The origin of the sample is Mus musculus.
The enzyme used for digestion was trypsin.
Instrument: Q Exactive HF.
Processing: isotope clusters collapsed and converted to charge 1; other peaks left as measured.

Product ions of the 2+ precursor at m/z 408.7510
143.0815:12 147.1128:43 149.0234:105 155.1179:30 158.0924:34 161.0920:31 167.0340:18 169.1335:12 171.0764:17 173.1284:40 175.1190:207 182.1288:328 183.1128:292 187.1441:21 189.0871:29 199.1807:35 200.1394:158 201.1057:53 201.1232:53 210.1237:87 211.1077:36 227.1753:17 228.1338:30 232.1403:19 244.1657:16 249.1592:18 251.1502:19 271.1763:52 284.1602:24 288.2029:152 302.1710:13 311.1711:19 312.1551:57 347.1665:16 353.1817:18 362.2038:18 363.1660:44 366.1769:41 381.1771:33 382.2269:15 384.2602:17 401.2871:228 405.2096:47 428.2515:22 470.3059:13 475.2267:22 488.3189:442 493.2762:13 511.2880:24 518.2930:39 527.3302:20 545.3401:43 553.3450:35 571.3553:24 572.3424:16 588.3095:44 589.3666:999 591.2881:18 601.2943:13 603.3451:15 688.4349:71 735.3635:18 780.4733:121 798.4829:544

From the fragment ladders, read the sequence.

Precursor at m/z 408.7510 and 2+, hence neutral mass 815.487 Da.

y ions in order from the C-terminus, measured from water plus a proton (19.018):
y1 175.1190: +156.1012 = R
y2 288.2029: +113.0839 = L/I
y3 401.2871: +113.0842 = L/I
y4 488.3189: +87.0318 = S
y5 589.3666: +101.0477 = T
y6 688.4349: +99.0683 = V
End of the y ladder to MH+: 128.06 = Q

QVTSLLR matches; calculated mass 815.487 Da. Telling L from I takes more than these masses.

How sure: 99%
Labelled peaks:
- 175.12: y1
- 288.20: y2
- 401.29: y3
- 488.32: y4
- 589.37: y5
- 688.43: y6
- 228.13: b2
- 158.09: y1-NH3
- 271.18: y2-NH3
- 384.26: y3-NH3
- 470.31: y4-H2O
- 571.36: y5-H2O
- 572.34: y5-NH3
- 210.12: b2-H2O
- 211.11: b2-NH3
- 311.17: b3-H2O
- 312.16: b3-NH3
- 511.29: b5-H2O
- 200.14: a2
- 161.09: internal TS-CO
- 171.08: internal TS-H2O
- 173.13: internal VT-CO
- 183.11: internal VT-H2O
- 189.09: internal TS
- 199.18: internal LL-CO
- 201.12: internal VT
- 227.18: internal LL
- 284.16: internal TSL-H2O
- 302.17: internal TSL